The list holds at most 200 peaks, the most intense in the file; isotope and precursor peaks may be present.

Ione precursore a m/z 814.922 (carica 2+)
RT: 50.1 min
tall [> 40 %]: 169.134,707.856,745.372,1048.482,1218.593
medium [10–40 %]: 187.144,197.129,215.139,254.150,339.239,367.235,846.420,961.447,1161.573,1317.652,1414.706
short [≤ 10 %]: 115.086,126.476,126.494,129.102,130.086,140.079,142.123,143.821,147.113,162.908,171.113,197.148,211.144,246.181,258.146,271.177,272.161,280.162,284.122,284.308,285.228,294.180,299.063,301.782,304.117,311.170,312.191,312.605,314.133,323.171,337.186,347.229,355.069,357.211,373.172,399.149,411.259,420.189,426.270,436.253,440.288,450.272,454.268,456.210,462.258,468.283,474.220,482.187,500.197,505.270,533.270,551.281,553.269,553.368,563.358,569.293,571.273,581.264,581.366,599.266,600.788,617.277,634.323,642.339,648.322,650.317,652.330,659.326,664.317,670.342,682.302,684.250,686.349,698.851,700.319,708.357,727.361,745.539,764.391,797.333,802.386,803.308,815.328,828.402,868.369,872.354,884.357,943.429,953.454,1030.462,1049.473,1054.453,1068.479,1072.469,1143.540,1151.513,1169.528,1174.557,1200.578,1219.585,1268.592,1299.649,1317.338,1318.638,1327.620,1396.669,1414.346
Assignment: TLPVGLSDTPGEDTVK
Match probability: 99%
PTMs: none | Formula: C70H117N17O27 | Explained intensity: 80% | Bonds covered: 13 of 15
Identified fragments: 147.113 y1, 246.181 y2, 347.229 y3, 462.258 y4, 648.322 y6, 745.372 y7, 846.420 y8, 961.447 y9, 1048.482 y10, 1161.573 y11, 1218.593 y12, 1317.652 y13, 659.326 y13++, 1414.706 y14, 707.856 y14++, 215.139 b2, 312.191 b3, 411.259 b4, 468.283 b5, 581.366 b6, 129.102 y1-H2O, 130.086 y1-NH3, 727.361 y7-H2O, 828.402 y8-H2O, 943.429 y9-H2O, 1030.462 y10-H2O, 1200.578 y12-H2O, 600.788 y12-H2O++, 1299.649 y13-H2O, 698.851 y14-H2O++, 197.129 b2-H2O, 294.180 b3-H2O, 450.272 b5-H2O, 563.358 b6-H2O, 187.144 a2, 440.288 a5, 553.368 a6, 171.113 internal-GL, 211.144 internal-LP, 254.150 internal-PVG, 258.146 internal-GLS, 284.122 internal-PGE, 314.133 internal-DTP, 357.211 internal-VGLS, 367.235 internal-LPVG, 373.172 internal-GLSD, 399.149 internal-PGED, 454.268 internal-PVGLS, 500.197 internal-PGEDT, 569.293 internal-PVGLSD, 599.266 internal-PGEDTV, 708.357 y14++ isotope

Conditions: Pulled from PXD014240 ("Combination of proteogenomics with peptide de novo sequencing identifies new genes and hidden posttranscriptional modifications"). The sample was sourced from Sordaria macrospora. The sample: strain: R19027 (wild type); genotype: wild type; genome: PRJNA391581; material: mycelium; time: 7 days; medium: BMM liquid medium; method: trypsin digestion, pH 8. Protein cleavage by trypsin.